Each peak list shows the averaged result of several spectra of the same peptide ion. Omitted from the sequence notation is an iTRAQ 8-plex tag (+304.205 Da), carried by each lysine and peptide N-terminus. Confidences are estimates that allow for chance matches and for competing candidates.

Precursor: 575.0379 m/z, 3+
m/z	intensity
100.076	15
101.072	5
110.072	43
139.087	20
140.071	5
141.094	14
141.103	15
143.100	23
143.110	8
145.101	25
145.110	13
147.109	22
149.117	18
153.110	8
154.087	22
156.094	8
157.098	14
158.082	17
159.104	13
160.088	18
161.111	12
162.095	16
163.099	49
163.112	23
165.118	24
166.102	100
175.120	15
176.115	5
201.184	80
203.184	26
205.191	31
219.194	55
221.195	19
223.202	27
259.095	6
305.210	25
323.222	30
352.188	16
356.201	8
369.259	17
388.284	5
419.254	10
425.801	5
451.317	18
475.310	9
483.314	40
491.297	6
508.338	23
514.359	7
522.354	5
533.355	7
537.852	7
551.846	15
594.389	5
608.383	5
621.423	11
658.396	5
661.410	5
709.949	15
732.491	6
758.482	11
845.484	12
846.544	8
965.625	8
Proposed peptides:
- KLDHLGK, 99%
Calculated mass: 1722.0920 Da | Intensity explained: 19% | Backbone bonds with an ion: 6 of 6 | Protein match: Succinate dehydrogenase flavoprotein subunit (sdhA, P0AC41) | Position in protein: 314-320 | Order not shown by the fragments: none
Peak identities:
451.317	y1
508.338	y2
621.423	y3
758.482	y4
369.259	b1++
425.801	b2++
965.625	b3
483.314	b3++
551.846	b4++
608.383	b5++
110.072	imm. H
305.210	cleaved tag

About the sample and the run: Material from Escherichia coli was analysed. MS/MS fragmentation: HCD.